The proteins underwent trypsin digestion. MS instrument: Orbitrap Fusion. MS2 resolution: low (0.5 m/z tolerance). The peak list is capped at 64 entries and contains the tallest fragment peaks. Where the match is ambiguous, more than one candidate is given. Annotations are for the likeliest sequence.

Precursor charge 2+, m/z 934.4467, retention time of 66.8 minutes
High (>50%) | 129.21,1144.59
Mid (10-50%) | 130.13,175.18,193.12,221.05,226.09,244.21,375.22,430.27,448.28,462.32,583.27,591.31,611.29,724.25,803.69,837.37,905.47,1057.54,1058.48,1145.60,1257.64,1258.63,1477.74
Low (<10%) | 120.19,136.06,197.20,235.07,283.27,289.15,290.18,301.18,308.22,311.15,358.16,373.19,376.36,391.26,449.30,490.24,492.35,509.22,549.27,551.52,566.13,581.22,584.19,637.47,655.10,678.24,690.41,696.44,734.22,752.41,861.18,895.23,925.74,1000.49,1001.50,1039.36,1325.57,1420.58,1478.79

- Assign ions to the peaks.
  175.18,y1 +R
375.22,y3 +AE
490.24,y4 +D
591.31,y5 +T
690.41,y6 +V
837.37,y7 +F
1000.49,y8 +Y
1057.54,y9 +G
1144.59,y10 +S
1257.64,y11 +I
1420.58,y12 +Y
1477.74,y13 +G
803.69,y14++ +K
861.18,y15++ +D
391.26,b3 +FDK
448.28,b4 +G
611.29,b5 +Y
358.16,y3-NH3
373.19,b3-H2O
430.27,b4-H2O
235.07,a2
583.27,a5
696.44,a6
136.06,imm Y
376.36,y3 13C
1058.48,y9 13C
1145.60,y10 13C
1258.63,y11 13C
1478.79,y13 13C

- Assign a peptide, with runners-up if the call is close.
  #1 FDKGYISGYFVTDAER (99%)